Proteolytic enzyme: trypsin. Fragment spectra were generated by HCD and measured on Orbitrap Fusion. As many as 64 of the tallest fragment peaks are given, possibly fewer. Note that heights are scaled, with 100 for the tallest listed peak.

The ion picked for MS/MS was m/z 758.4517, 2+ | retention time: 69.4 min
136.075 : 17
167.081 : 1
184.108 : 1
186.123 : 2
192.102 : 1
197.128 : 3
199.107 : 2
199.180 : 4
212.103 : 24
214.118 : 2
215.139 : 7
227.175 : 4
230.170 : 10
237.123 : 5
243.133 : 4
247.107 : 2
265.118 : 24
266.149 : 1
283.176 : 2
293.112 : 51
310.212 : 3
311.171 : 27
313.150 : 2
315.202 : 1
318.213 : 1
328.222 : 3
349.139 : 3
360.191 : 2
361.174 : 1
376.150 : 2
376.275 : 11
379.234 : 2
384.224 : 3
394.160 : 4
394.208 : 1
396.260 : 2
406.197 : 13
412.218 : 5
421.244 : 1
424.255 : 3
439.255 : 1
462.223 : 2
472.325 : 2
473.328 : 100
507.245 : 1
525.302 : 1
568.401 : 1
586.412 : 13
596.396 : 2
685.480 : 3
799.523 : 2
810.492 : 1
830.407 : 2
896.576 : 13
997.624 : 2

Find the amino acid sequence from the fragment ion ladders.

Precursor m/z = 758.4517, charge = 2+, neutral mass = 1514.889 Da.

y ladder, read from the C-terminal end, beginning with water plus a proton (19.018):
y1 376.275: +357.257 = K(+229.16)
y2 473.328: +97.053 = P
y3 586.412: +113.084 = L/I
y4 685.480: +99.068 = V
y5 799.523: +114.043 = N
y6 896.576: +97.053 = P
y7 997.624: +101.048 = T
Delta (MH+ - last y): 518.27 = a gap, not read here

b ions: N-terminus first, starting mass one proton (1.007):
b2 293.112: +292.105 = a gap (could be E + Y, in either order)
b3 406.197: +113.085 = L/I

Given the precursor mass, the b ion at 406.197 and the y ion at 997.624 break bonds that are 113.08 apart: L/I

Combined: [292.105]LLTPNVLPK(tmt). These steps give only the mass of each gap. Read L as L or I.

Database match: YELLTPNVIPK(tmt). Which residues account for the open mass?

Gap 292.105 -> YE (292.106)
Its calculated mass is 1514.891 Da, and the precursor gives 1514.889.

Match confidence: 0.99
Identified fragments: 376.275 y1; 473.328 y2; 586.412 y3; 685.480 y4; 799.523 y5; 896.576 y6; 997.624 y7; 293.112 b2; 406.197 b3; 568.401 y3-H2O; 265.118 a2; 184.108 internal PN-CO; 186.123 internal NV-CO; 197.128 internal LT-H2O; 199.107 internal TP; 199.180 internal LL-CO; 212.103 internal PN; 214.118 internal NV; 215.139 internal LT; 227.175 internal LL; 243.133 internal EL; 310.212 internal VIP; 311.171 internal PNV; 313.150 internal TPN; 328.222 internal LLT; 412.218 internal TPNV; 424.255 internal PNVI; 136.075 imm. Y; 230.170 whole tag